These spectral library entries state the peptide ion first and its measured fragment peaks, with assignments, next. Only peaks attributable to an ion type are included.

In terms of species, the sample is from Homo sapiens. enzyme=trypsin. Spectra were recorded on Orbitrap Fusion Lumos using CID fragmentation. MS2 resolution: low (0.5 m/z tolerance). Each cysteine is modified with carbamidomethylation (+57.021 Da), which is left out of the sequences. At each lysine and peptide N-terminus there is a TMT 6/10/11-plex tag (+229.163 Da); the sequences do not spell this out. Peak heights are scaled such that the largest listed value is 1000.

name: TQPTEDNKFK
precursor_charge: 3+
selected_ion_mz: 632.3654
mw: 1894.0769
mz_values: [902.45, 901.50, 786.47, 783.05, 760.49, 718.97, 686.99, 626.62, 555.40, 523.38, 497.91, 459.27, 376.21, 331.16, 303.25]
intensity_values: [72, 466, 51, 114, 70, 456, 105, 231, 174, 66, 1000, 137, 30, 46, 28]
assignment: ["b6 13C", "b6", "b5", "y9^2", "b9^2", "y8^2", "b8^2", "parent-H2O^3", "y5^2", "y2", "y4^2", "b2", "y1", "b1", "a1"]
Posterior probability: 99%

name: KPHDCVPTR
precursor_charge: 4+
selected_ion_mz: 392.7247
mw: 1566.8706
mz_values: [632.35, 598.16, 549.02, 473.28, 472.29, 468.94, 411.41, 373.24, 366.30, 312.95, 276.09, 175.12]
intensity_values: [59, 90, 379, 41, 137, 270, 514, 1000, 960, 321, 95, 42]
assignment: ["y5", "b6^2", "b5^2", "y4 13C", "y4", "b4^2", "b3^2", "y3", "b5^3", "b4^3", "y2", "y1"]
Posterior probability: 99%

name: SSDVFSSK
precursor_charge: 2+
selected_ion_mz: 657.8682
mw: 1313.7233
mz_values: [998.56, 939.48, 911.49, 852.51, 797.47, 796.48, 765.38, 737.39, 697.46, 648.97, 619.36, 618.32, 550.34, 520.39, 519.23, 463.43, 376.40]
intensity_values: [175, 99, 110, 93, 61, 919, 195, 67, 350, 580, 97, 314, 227, 67, 1000, 132, 98]
assignment: ["y7", "b7", "y6", "b6", "y5 13C", "y5", "b5", "a5", "y4", "parent-H2O^2", "b4 13C", "b4", "y3", "b3 13C", "b3", "y2", "y1"]
Posterior probability: 99%

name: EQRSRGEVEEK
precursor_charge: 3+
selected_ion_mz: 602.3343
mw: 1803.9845
mz_values: [659.88, 650.83, 635.45, 634.39, 616.32, 596.57, 586.43, 581.69, 536.89, 487.40, 376.31]
intensity_values: [346, 226, 180, 1000, 205, 162, 670, 321, 216, 294, 182]
assignment: ["y9^2", "b9^2", "y3 13C", "y3", "y3-H2O", "parent-H2O^3", "b8^2", "y8^2", "b7^2", "b2 or y2-H2O", "y1"]
Posterior probability: 99%